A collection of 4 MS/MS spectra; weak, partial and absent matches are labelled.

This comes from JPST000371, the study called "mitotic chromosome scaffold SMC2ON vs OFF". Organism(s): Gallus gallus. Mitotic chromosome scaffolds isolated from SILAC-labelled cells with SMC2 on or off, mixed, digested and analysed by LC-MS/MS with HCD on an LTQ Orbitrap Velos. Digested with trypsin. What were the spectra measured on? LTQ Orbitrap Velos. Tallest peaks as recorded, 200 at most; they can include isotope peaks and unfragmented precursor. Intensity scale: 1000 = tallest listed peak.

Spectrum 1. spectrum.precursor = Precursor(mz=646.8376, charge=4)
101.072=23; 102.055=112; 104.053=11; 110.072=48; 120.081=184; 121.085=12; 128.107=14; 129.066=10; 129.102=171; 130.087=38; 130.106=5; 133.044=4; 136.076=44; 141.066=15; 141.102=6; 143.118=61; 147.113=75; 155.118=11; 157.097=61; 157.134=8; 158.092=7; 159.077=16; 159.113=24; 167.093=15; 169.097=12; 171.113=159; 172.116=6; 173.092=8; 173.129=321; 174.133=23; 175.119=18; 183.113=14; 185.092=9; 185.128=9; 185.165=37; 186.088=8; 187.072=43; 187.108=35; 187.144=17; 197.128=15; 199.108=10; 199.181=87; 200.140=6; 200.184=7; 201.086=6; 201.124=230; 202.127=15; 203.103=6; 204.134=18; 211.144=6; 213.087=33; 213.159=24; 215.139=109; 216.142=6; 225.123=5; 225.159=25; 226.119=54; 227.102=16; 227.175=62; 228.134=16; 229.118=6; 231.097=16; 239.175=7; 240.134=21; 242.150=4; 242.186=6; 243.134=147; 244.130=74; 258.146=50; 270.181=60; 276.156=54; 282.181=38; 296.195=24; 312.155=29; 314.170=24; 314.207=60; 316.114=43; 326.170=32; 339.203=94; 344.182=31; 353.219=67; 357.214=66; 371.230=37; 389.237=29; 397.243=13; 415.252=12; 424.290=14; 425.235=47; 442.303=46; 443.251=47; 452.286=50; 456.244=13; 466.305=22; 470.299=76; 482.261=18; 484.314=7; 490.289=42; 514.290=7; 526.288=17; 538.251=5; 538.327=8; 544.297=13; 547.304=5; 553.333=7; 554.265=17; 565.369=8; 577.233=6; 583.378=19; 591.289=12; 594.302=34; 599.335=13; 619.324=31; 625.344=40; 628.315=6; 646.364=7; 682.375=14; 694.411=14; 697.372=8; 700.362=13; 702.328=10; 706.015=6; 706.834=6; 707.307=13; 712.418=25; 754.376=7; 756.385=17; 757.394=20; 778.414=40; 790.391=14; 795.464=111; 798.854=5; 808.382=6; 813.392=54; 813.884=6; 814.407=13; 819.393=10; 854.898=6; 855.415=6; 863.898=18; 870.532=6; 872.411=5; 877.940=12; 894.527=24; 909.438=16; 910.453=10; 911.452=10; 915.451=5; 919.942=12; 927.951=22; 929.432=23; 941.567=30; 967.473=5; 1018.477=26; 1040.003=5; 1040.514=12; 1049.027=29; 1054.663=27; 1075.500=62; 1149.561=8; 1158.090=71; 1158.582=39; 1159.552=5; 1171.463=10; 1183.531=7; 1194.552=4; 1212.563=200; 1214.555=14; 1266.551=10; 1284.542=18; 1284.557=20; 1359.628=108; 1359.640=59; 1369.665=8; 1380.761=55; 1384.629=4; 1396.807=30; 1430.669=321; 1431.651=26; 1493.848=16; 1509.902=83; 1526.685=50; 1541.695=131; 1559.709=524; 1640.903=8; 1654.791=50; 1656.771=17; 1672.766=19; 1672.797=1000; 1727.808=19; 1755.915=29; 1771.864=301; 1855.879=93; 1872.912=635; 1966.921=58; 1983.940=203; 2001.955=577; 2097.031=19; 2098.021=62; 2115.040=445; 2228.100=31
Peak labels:
147.113,y1
276.156,y2
389.237,y3
490.289,y4
619.324,y5
1075.500,y8
538.251,y8^2
1212.563,y9
1359.628,y10
1430.669,y11
1559.709,y12
1672.797,y13
1771.864,y14
591.289,y14^3
1872.912,y15
2001.955,y16
2115.040,y17
2228.100,y18
1158.090,y19^2
171.113,b2
270.181,b3
357.214,b4
470.299,b5
583.378,b6
712.418,b7
129.102,y1-18
130.087,y1-17
258.146,y2-18
371.230,y3-18
1194.552,y9-18
706.834,y11-18^2
1541.695,y12-18
1654.791,y13-18
1855.879,y15-17
927.951,y15-18^2
1983.940,y16-18
2097.031,y17-18
2098.021,y17-17
1049.027,y17-18^2
1149.561,y19-17^2
339.203,b4-18
452.286,b5-18
565.369,b6-18
694.411,b7-18
795.464,b8-18
894.527,b9-18
143.118,a2
242.186,a3
442.303,a5
157.097,GV internal
159.113,VS-28 internal
169.097,VS-18 internal
173.092,EA-28 internal
173.129,SL-28 internal
183.113,SL-18 internal
185.165,VL-28 internal
187.108,VS internal
187.144,TL-28 internal
197.128,TL-18 internal
199.181,LL-28 internal
201.086,EA internal
201.124,SL internal
203.103,ET-28 internal
213.087,ET-18 internal
213.159,VL internal
215.139,TL internal
225.123,LE-18 internal
226.119,GVS-18 internal
227.175,LL internal
231.097,ET internal
243.134,LE internal
244.130,GVS internal
296.195,SLL-18 internal
314.170,LEA internal
314.207,SLL internal
326.170,LET-18 internal
344.182,LET internal
443.251,SLLE internal
102.055,immonium E
110.072,immonium H
120.081,immonium F
121.085,immonium F isotope
130.106,y1-18 isotope
172.116,b2 isotope
174.133,SL-28 internal isotope
200.184,LL-28 internal isotope
202.127,SL internal isotope
216.142,TL internal isotope
Peptide matches:
* LGVSLLETVLEAFHFDH(+57.02)ETLEK, 40%
* LGVSLLETVLEAFH(+57.02)FDHETLEK, 15%
* LGVSLLETVLEAFHFD(+57.02)HETLEK, 15%
Neutral mass: 2583.321 Da

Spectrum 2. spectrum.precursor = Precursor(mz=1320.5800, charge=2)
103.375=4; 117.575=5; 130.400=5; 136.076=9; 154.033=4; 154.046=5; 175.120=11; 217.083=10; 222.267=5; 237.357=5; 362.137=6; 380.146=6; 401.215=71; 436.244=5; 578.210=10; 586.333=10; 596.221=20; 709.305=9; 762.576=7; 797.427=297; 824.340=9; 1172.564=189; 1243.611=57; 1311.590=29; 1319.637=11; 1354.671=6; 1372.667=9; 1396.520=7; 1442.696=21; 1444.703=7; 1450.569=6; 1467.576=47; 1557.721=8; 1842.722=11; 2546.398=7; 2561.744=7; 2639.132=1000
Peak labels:
175.120,y1
401.215,y3
586.333,y5
797.427,y7
1172.564,y10
1243.611,y11
1442.696,y13
1557.721,y14
217.083,b2
380.146,b3
596.221,b5
709.305,b6
824.340,b7
1467.576,b13
1842.722,b16
362.137,b3-18
578.210,b5-18
2639.132,precursor
136.076,immonium Y
Peptide matches:
* SEYSEIDEEDAQAPYDPNGKPER as its M+1 isotope, 90%
Mods: none; Molecular formula: C111H163N29O46; Calculated mass: 2638.1307 Da; Protein: DNA-directed RNA polymerase II subunit RPB3 (POLR2C, E1BV97); Residues: 206-228; Neutral mass: 2639.145 Da (M+1 peak); Order not shown by the fragments: S1-E2, S4-E5, A11-Q12, P14-D16, P17-N18, G19-K20, P21-E22

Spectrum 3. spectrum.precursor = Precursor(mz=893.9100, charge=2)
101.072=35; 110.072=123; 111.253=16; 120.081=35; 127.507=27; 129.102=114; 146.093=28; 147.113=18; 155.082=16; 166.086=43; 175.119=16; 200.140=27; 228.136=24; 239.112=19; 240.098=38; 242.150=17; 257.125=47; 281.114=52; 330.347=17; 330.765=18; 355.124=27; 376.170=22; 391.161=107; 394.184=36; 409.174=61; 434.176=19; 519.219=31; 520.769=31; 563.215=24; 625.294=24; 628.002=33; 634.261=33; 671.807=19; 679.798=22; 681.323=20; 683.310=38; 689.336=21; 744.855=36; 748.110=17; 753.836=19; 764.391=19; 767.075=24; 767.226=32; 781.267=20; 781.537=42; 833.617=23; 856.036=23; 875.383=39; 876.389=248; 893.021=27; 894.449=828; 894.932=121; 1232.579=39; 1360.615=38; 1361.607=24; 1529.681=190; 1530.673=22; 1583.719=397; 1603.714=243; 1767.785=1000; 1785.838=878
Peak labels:
166.086,y1
281.114,y2
409.174,y3
1529.681,y13
257.125,b2
394.184,b3
625.294,b11^2
689.336,b12^2
391.161,y3-18
519.219,y4-18
875.383,y7-18
239.112,b2-18
240.098,b2-17
376.170,b3-18
434.176,b4-17
563.215,b5-17
634.261,b6-17
876.389,b8-17
1232.579,b11-17
1360.615,b12-17
744.855,b13-17^2
1603.714,b14-17
101.072,a1
110.072,immonium H
120.081,immonium F
1361.607,b12-17 isotope
1530.673,y13 isotope
Peptide matches:
* QQHGEANKENIQQDF as its M+1 isotope, 90%
Mods: none; Molecular formula: C74H112N24O28; Calculated mass: 1784.8078 Da; Protein: Pre-mRNA-splicing factor SPF27 (BCAS2, A0A8V1A7U7); Residues: 301-315; Neutral mass: 1785.805 Da (M+1 peak); Order not shown by the fragments: G4-I11

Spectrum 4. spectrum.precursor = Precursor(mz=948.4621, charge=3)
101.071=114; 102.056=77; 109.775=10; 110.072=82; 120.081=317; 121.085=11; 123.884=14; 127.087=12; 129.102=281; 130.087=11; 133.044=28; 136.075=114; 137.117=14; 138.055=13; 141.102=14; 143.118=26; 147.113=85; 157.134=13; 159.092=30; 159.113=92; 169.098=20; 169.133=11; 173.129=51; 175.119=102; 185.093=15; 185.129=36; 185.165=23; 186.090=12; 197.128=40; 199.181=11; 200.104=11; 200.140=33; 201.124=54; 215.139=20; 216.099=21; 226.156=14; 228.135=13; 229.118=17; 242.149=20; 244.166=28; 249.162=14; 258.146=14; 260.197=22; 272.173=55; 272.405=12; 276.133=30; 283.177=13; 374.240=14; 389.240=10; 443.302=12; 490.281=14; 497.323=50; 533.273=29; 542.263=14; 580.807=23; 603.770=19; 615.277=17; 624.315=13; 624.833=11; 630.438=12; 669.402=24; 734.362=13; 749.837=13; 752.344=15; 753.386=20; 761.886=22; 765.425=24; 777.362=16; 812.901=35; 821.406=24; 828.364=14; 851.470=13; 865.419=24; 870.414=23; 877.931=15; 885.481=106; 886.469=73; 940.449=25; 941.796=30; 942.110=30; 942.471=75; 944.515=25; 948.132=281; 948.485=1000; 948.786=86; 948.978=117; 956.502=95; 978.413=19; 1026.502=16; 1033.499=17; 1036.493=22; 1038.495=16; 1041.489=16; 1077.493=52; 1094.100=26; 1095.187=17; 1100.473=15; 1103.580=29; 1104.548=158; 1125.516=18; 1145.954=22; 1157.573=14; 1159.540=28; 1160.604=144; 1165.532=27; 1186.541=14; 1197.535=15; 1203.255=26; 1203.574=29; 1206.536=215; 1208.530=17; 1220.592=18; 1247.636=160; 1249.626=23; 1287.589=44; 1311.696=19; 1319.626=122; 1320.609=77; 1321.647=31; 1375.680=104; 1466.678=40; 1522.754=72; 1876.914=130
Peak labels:
175.119,y1
272.173,y2
497.323,y4
249.162,y4^2
669.402,y6
885.481,y8
956.502,y9
1103.580,y10
1160.604,y11
580.807,y11^2
1247.636,y12
624.315,y12^2
1375.680,y13
1522.754,y14
761.886,y14^2
1033.499,y19^2
1321.647,y24^2
200.140,b2
533.273,b5
978.413,b9
1077.493,b10
1206.536,b11
603.770,b11^2
1319.626,b12
1466.678,b13
753.386,y14-17^2
1203.574,y22-18^2
127.087,b3-18^2
941.796,precursor-18^3
942.110,precursor-17^3
141.102,AP-28 internal
169.098,AP internal
201.124,VE-28 internal
216.099,QS internal
226.156,PK internal
229.118,VE internal
276.133,FQ internal
101.071,immonium Q
102.056,immonium E
120.081,immonium F
121.085,immonium F isotope
Peptide matches:
* KAAFDQDSDVEIFQSGFASETAPKPR as its M+2 isotope, 99%
Mods: none; Molecular formula: C125H189N33O43; Calculated mass: 2840.3617 Da; Protein: DNA topoisomerase 2-beta (TOP2B, O42131); Residues: 1578-1603; Neutral mass: 2842.364 Da (M+2 peak); Order not shown by the fragments: K1-A2, A3-D5, Q6-D7, S8-D9, S19-E20, T21-A22, P23-K24